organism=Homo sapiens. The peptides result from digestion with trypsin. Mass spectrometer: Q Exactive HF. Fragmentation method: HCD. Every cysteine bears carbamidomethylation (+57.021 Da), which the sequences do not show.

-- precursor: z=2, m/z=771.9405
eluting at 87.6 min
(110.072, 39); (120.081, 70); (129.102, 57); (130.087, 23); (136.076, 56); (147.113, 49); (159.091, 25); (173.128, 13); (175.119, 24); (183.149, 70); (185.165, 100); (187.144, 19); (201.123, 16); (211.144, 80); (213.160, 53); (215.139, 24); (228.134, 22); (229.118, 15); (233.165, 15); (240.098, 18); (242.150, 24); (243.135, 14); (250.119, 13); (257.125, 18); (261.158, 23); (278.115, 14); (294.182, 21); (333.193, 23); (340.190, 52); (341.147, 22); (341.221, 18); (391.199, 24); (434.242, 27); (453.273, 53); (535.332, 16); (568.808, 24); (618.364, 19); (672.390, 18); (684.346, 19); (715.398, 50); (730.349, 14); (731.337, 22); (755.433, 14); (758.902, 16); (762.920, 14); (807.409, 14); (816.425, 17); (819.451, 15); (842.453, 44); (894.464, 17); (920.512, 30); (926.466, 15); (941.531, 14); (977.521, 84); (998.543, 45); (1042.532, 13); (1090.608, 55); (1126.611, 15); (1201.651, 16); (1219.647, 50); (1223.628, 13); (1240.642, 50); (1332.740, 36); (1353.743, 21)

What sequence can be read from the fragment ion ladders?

The precursor is at m/z 771.9405, its charge is 2+, and its neutral mass is 1541.866 Da.

With water plus a proton (19.018) as the starting point, the y ladder from the C-terminus reads:
y1 147.113: +128.095 = K
y2 294.182: +147.069 = F
y4 535.332: +241.150 = perhaps L/I + Q (order unknown)
y5 672.390: +137.058 = H
y6 819.451: +147.061 = F
y7 920.512: +101.061 = T
y8 977.521: +57.009 = G
y9 1090.608: +113.087 = L/I
y10 1219.647: +129.039 = E
y11 1332.740: +113.093 = L/I
The gap from the last y ion to the whole peptide (MH+) is 210.13, which corresponds to perhaps L/I + P (order unknown)

b series (read from the N-terminus; start 1.007, a proton):
b2 211.144: +210.137 = perhaps L/I + P (order unknown)
b4 453.273: +242.129 = perhaps E + L/I, or K + N (order unknown)

Reading, N- to C-terminus: <gap 210.137>LELGTFH<gap 241.150>FK (unresolved stretches are given as masses). Each L may be isoleucine.

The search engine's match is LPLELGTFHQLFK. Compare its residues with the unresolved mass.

210.137: LP, 210.137 by calculation
241.150: QL, 241.143 by calculation
Its calculated mass is 1541.861 Da, and the precursor gives 1541.866.

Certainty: almost certain, 99%
Annotation:
110.072	imm H
120.081	imm F
129.102	y1-H2O
130.087	y1-NH3
147.113	y1
183.149	a2
211.144	b2
215.139	int. LE-CO
233.165	int. LF-CO
242.150	int. QL
243.135	int. LE
261.158	int. LF
294.182	y2
340.190	int. PLE
453.273	b4
535.332	y4
568.808	b10++
672.390	y5
715.398	y12++
819.451	y6
920.512	y7
977.521	y8
1090.608	y9
1201.651	y10-H2O
1219.647	y10
1332.740	y11